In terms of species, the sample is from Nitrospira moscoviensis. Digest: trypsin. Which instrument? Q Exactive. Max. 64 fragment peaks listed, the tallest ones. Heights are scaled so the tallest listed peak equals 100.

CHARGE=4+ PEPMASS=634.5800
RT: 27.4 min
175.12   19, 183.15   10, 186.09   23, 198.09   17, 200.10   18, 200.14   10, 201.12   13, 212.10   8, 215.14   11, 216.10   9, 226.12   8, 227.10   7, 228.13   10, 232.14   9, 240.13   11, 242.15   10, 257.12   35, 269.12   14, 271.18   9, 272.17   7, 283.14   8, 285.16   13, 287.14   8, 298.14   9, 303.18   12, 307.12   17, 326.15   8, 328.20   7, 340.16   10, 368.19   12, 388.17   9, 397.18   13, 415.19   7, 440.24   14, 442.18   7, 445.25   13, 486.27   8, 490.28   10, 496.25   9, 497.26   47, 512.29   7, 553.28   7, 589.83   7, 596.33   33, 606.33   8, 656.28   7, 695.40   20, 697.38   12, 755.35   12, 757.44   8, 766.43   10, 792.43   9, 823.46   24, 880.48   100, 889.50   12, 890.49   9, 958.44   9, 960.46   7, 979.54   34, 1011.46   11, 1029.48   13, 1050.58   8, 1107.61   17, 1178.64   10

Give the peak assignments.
{"y1": 175.12, "y2": 232.14, "y3": 303.18, "y4": 440.24, "y5": 497.26, "y6": 596.33, "y7": 695.40, "y8": 766.43, "y9": 823.46, "y10": 880.48, "y11": 979.54, "y11++": 490.28, "y12": 1050.58, "y13": 1107.61, "y14": 1178.64, "y14++": 589.83, "y17++": 697.38, "b3": 257.12, "b4": 388.17, "b12": 958.44, "b13": 1029.48, "b5-NH3": 442.18, "b8-H2O": 656.28, "b9-H2O": 755.35, "b13-H2O": 1011.46, "internal-GQ": 186.09, "internal-GGT-H2O": 198.09, "internal-AAG": 200.10, "internal-TV": 201.12, "internal-GGT": 216.10, "internal-VAG": 228.13, "internal-GAI": 242.15, "internal-VAGG": 285.16, "internal-AGGT": 287.14}

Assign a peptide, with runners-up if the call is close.
AGQMAGGTVAGGAIGSAAGAVGGAVVGHAGR [secure]

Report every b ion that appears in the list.
b3, b4, b12 and b13.

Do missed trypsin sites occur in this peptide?
There are none.